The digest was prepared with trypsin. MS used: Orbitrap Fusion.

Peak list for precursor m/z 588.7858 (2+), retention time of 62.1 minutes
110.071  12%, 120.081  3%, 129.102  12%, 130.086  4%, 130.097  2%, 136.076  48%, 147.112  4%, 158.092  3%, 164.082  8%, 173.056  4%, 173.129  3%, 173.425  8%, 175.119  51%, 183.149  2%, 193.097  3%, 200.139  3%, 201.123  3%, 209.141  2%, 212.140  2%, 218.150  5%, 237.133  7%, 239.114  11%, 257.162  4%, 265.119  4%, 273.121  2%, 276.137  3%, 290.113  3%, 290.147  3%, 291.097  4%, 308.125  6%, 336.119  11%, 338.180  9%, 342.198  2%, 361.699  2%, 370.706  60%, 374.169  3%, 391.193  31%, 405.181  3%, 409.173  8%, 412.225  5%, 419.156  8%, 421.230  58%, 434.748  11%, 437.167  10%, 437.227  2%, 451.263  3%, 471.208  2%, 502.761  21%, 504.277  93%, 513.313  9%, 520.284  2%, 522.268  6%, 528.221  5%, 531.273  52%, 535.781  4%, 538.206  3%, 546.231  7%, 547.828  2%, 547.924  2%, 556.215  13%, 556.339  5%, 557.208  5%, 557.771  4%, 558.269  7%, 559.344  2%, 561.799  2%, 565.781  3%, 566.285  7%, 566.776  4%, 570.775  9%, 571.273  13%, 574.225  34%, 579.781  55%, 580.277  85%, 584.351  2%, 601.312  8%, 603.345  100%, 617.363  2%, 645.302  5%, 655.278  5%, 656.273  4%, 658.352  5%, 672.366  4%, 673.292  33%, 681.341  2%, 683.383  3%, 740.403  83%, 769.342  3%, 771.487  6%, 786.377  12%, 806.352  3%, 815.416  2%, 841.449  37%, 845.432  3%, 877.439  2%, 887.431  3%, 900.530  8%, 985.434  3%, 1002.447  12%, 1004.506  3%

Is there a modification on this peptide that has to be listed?
The answer is yes: deamidation on N1.

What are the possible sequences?
N[Deamidated]GYTHVITDR [secure]

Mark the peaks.
110.071,imm. H
136.076,imm. Y
158.092,y1-NH3
173.056,b2
175.119,y1
209.141,int HV-CO
237.133,int HV
239.114,int TH
265.119,int YT
273.121,y2-NH3
290.147,y2
308.125,a3
336.119,b3
338.180,int THV
361.699,y6-H2O^2+
370.706,y6^2+
374.169,y3-NH3
391.193,y3
409.173,a4
412.225,y7-H2O^2+
419.156,b4-H2O
421.230,y7^2+
437.167,b4
451.263,int THVI
502.761,y8^2+
504.277,y4
522.268,y9-H2O^2+
531.273,y9^2+
546.231,a5
556.215,b5-H2O
574.225,b5
579.781,parent-H2O^2+
580.277,parent-NH3^2+
603.345,y5
645.302,a6
655.278,b6-H2O
656.273,b6-NH3
673.292,b6
740.403,y6
786.377,b7
841.449,y7
887.431,b8
985.434,b9-NH3
1002.447,b9

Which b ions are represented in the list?
b2, b3, b4, b5, b6, b7, b8 and b9.